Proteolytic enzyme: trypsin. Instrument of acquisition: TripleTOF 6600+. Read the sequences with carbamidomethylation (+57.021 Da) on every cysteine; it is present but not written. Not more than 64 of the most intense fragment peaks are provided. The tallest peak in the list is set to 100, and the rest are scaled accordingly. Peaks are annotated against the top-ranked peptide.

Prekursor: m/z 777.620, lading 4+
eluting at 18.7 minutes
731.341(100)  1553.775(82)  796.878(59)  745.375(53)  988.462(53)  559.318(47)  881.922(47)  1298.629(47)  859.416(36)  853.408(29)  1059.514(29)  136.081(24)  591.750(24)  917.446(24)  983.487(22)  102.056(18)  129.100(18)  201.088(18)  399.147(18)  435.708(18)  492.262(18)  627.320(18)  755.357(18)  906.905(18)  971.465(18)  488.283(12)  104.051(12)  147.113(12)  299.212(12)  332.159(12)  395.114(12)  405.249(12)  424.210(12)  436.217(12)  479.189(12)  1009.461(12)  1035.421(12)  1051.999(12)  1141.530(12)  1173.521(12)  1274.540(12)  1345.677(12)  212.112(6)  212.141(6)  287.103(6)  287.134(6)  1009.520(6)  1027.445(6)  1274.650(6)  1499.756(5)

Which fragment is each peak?
y(1) at 147.113, y(4) at 488.283, y(5) at 559.318, y(7) at 745.375, y(8) at 859.416, y(9) at 988.462, y(10) at 1059.514, b(7) 2+ at 435.708, b(8) at 983.487, b(8) 2+ at 492.262, b(11) at 1298.629, b(12) 2+ at 731.341, b(13) 2+ at 796.878, b(14) 2+ at 853.408, b(15) 2+ at 881.922, b(16) 2+ at 917.446, b(19)-NH3 2+ at 1051.999, b(21)-NH3 2+ at 1173.521, internal AE at 201.088, internal ATN at 287.134, internal SNNY at 479.189, E immonium at 102.056, M immonium at 104.051

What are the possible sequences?
YRGHLENISNNYMIGATNAENGEANNLK
Match confidence: very strong, 99%
Other contenders: -

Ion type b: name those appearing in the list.
b7, b8, b11, b12, b13, b14, b15 and b16.

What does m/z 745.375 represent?
That's y(7) at m/z 745.375, in other words the last 7 residues (GEANNLK), charge 1+.

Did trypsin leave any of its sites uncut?
The count is 1, after R2.

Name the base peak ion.
m/z 731.341 is assigned as b(12) 2+, that is, the first 12 residues (YRGHLENISNNY), charge 2+.